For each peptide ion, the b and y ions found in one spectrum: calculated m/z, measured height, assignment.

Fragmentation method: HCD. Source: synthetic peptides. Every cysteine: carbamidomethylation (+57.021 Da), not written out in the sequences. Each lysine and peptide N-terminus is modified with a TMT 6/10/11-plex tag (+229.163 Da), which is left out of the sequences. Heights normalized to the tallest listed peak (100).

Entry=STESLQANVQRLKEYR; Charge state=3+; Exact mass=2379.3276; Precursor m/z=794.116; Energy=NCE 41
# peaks
• 175.119 | 78 [y1]
• 317.202 | 27 [b1]
• 338.182 | 100 [y2]
• 418.250 | 14 [b2]
• 467.225 | 7 [y3]
• 547.292 | 31 [b3]
• 634.325 | 51 [b4]
• 660.901 | 3 [y8++]
• 722.391 | 5 [b11++]
• 747.409 | 33 [b5]
• 753.441 | 6 [y10++]
• 778.933 | 4 [b12++]
• 817.470 | 5 [y11++]
• 824.483 | 8 [y4]
• 875.467 | 18 [b6]
• 917.528 | 14 [y13++]
• 937.567 | 13 [y5]
• 946.504 | 11 [b7]
• 982.050 | 6 [y14++]
• 1022.084 | 7 [b14++]
• 1032.574 | 11 [y15++]
• 1060.547 | 10 [b8]
• 1103.615 | 25 [b15++]

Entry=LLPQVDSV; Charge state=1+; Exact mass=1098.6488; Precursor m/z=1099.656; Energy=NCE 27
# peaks
• 343.254 | 29 [b1]
• 456.338 | 100 [b2]
• 553.391 | 1 [b3]
• 644.325 | 30 [y6]
• 681.450 | 9 [b4]
• 757.409 | 7 [y7]
• 780.518 | 9 [b5]
• 895.545 | 10 [b6]
• 982.577 | 2 [b7]

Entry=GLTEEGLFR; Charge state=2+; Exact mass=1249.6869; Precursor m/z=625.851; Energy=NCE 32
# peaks
• 175.119 | 92 [y1]
• 287.192 | 22 [b1]
• 322.187 | 9 [y2]
• 400.276 | 25 [b2]
• 435.271 | 3 [y3]
• 492.293 | 89 [y4]
• 501.323 | 20 [b3]
• 621.336 | 52 [y5]
• 630.366 | 61 [b4]
• 750.378 | 11 [y6]
• 759.409 | 65 [b5]
• 816.430 | 100 [b6]
• 851.426 | 27 [y7]
• 929.514 | 93 [b7]
• 964.510 | 15 [y8]
• 1076.583 | 37 [b8]

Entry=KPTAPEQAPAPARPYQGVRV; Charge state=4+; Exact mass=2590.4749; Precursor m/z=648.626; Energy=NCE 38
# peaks
• 118.086 | 1 [y1]
• 274.187 | 1 [y2]
• 294.218 | 32 [b1++]
• 342.744 | 2 [b2++]
• 393.268 | 23 [b3++]
• 409.730 | 1 [y7++]
• 428.786 | 46 [b4++]
• 437.582 | 1 [y12+++]
• 477.313 | 2 [b5++]
• 523.299 | 2 [y9++]
• 541.834 | 28 [b6++]
• 558.336 | 3 [y5]
• 571.825 | 8 [y10++]
• 579.313 | 1 [y16+++]
• 587.428 | 22 [b1]
• 592.017 | 6 [b13+++]
• 605.863 | 44 [b7++]
• 607.344 | 7 [y11++]
• 624.368 | 100 [b14+++]
• 641.382 | 35 [b8++]
• 655.870 | 29 [y12++]
• 689.908 | 2 [b9++]
• 691.389 | 12 [y13++]
• 721.399 | 3 [y6]
• 725.427 | 7 [b10++]
• 740.416 | 4 [b17+++]
• 755.418 | 16 [y14++]
• 773.439 | 3 [b18+++]
• 785.529 | 3 [b3]
• 809.472 | 1 [b12++]
• 818.452 | 18 [y7]
• 819.939 | 12 [y15++]
• 856.566 | 7 [b4]
• 868.466 | 22 [y16++]
• 903.984 | 6 [y17++]
• 954.508 | 8 [y18++]
• 1003.034 | 20 [y19++]
• 1082.661 | 2 [b6]
• 1142.643 | 1 [y10]
• 1281.757 | 1 [b8]

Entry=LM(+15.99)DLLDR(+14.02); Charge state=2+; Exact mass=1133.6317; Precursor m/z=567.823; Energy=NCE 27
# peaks
• 189.135 | 100 [y1]
• 304.162 | 3 [y2]
• 343.254 | 11 [b1]
• 490.290 | 4 [b2]
• 530.330 | 70 [y4]
• 605.317 | 57 [b3]
• 645.357 | 4 [y5]
• 718.401 | 5 [b4]
• 792.392 | 3 [y6]
• 831.485 | 6 [b5]
• 946.512 | 49 [b6]

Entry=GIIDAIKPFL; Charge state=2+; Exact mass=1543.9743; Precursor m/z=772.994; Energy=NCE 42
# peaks
• 279.170 | 7 [y2]
• 287.192 | 43 [b1]
• 376.223 | 8 [y3]
• 400.276 | 48 [b2]
• 513.360 | 17 [b3]
• 585.387 | 28 [b7++]
• 628.387 | 100 [b4]
• 633.913 | 2 [b8++]
• 699.424 | 59 [b5]
• 707.447 | 2 [b9++]
• 733.481 | 19 [y4]
• 812.508 | 27 [b6]
• 846.565 | 2 [y5]
• 917.602 | 6 [y6]
• 1032.629 | 3 [y7]
• 1145.713 | 2 [y8]
• 1258.797 | 1 [y9]

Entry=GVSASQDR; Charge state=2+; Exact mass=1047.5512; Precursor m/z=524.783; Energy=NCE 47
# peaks
• 175.119 | 100 [y1]
• 287.192 | 25 [b1]
• 290.146 | 7 [y2]
• 386.260 | 16 [b2]
• 473.292 | 38 [b3]
• 544.329 | 31 [b4]
• 576.274 | 7 [y5]
• 631.361 | 11 [b5]
• 663.306 | 11 [y6]
• 874.447 | 15 [b7]

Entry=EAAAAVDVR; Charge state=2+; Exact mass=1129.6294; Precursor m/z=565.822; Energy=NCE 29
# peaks
• 175.119 | 5 [y1]
• 274.187 | 100 [y2]
• 359.213 | 3 [b1]
• 430.250 | 2 [b2]
• 501.287 | 3 [b3]
• 572.324 | 4 [b4]
• 643.361 | 5 [b5]
• 742.430 | 4 [b6]
• 772.431 | 2 [y8]
• 857.457 | 73 [b7]
• 956.525 | 2 [b8]

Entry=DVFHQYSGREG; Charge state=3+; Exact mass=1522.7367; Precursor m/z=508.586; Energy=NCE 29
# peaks
• 345.197 | 21 [b1]
• 364.700 | 49 [b4++]
• 398.683 | 10 [y7++]
• 418.204 | 14 [y4]
• 428.729 | 86 [b5++]
• 444.266 | 21 [b2]
• 467.212 | 23 [y8++]
• 505.237 | 55 [y5]
• 510.261 | 11 [b6++]
• 553.777 | 3 [b7++]
• 590.281 | 5 [y10++]
• 591.334 | 100 [b3]
• 668.300 | 89 [y6]
• 728.393 | 36 [b4]
• 796.358 | 49 [y7]
• 933.417 | 2 [y8]

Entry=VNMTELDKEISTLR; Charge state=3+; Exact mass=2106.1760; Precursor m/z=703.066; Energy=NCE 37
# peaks
• 175.119 | 81 [y1]
• 288.203 | 8 [y2]
• 329.239 | 36 [b1]
• 389.251 | 5 [y3]
• 443.282 | 24 [b2]
• 476.283 | 12 [y4]
• 538.337 | 100 [y7++]
• 574.322 | 18 [b3]
• 589.367 | 25 [y5]
• 595.851 | 8 [y8++]
• 652.393 | 20 [y9++]
• 675.370 | 14 [b4]
• 695.394 | 15 [b8++]
• 716.914 | 6 [y10++]
• 718.409 | 10 [y6]
• 759.916 | 46 [b9++]
• 767.438 | 11 [y11++]
• 804.412 | 26 [b5]
• 816.458 | 15 [b10++]
• 832.958 | 8 [y12++]
• 859.974 | 15 [b11++]
• 889.980 | 30 [y13++]
• 910.497 | 12 [b12++]
• 917.496 | 9 [b6]
• 967.039 | 28 [b13++]
• 1032.523 | 35 [b7]
• 1075.667 | 6 [y7]
• 1190.694 | 4 [y8]
• 1432.821 | 2 [y10]
• 1533.869 | 2 [y11]
• 1778.952 | 2 [y13]

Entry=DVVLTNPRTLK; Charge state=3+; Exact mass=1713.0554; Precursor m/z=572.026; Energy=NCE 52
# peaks
• 345.197 | 100 [b1]
• 376.276 | 39 [y1]
• 422.284 | 3 [y5++]
• 444.266 | 83 [b2]
• 489.360 | 18 [y2]
• 543.334 | 71 [b3]
• 562.835 | 1 [b8++]
• 590.407 | 17 [y3]
• 656.418 | 20 [b4]
• 685.440 | 2 [y10++]
• 757.466 | 5 [b5]
• 843.561 | 1 [y5]
• 871.509 | 3 [b6]
• 1171.736 | 1 [y8]

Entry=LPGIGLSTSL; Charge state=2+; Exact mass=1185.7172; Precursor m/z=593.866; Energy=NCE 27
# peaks
• 132.102 | 8 [y1]
• 219.134 | 68 [y2]
• 320.182 | 17 [y3]
• 343.254 | 30 [b1]
• 407.214 | 10 [y4]
• 497.328 | 11 [b3]
• 520.298 | 2 [y5]
• 577.319 | 5 [y6]
• 610.413 | 49 [b4]
• 667.434 | 100 [b5]
• 780.518 | 93 [b6]
• 844.477 | 11 [y9]
• 867.550 | 51 [b7]
• 968.598 | 36 [b8]
• 1055.630 | 3 [b9]

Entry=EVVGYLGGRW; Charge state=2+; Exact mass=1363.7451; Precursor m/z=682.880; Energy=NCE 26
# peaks
• 205.097 | 10 [y1]
• 359.213 | 39 [b1]
• 361.198 | 4 [y2]
• 458.281 | 40 [b2]
• 475.241 | 8 [y4]
• 557.350 | 38 [b3]
• 580.835 | 100 [b9++]
• 588.325 | 15 [y5]
• 614.371 | 16 [b4]
• 777.434 | 37 [b5]
• 808.410 | 46 [y7]
• 890.518 | 39 [b6]
• 907.478 | 42 [y8]
• 947.540 | 14 [b7]
• 1004.561 | 11 [b8]
• 1006.547 | 51 [y9]